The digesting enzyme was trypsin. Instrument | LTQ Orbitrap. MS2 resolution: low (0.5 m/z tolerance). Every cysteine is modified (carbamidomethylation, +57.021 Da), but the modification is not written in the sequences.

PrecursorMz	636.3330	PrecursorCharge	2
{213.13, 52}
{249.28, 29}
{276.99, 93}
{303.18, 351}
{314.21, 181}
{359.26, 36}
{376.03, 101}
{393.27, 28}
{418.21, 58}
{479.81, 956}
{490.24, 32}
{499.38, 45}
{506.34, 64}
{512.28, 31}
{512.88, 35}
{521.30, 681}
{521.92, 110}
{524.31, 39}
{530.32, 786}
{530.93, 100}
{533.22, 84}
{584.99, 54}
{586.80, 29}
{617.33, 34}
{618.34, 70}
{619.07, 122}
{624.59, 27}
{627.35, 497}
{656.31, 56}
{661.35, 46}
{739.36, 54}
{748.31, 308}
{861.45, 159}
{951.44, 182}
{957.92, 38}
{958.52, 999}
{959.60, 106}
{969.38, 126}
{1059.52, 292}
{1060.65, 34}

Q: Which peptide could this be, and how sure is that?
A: VLTPISQDDQR [99%]

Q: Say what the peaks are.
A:
mz,ion
213.13,b2
303.18,y2
314.21,b3
393.27,b4-H2O
418.21,y3
479.81,y8++
506.34,b5-H2O
521.30,y9-H2O++
524.31,b5
530.32,y9++
533.22,y4
586.80,y10++
627.35,precursor-H2O++
661.35,y5
739.36,b7
748.31,y6
861.45,y7
951.44,b9-H2O
958.52,y8
959.60,y8 isotope
969.38,b9
1059.52,y9
1060.65,y9 isotope

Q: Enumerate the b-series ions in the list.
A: b2, b3, b5, b7 and b9.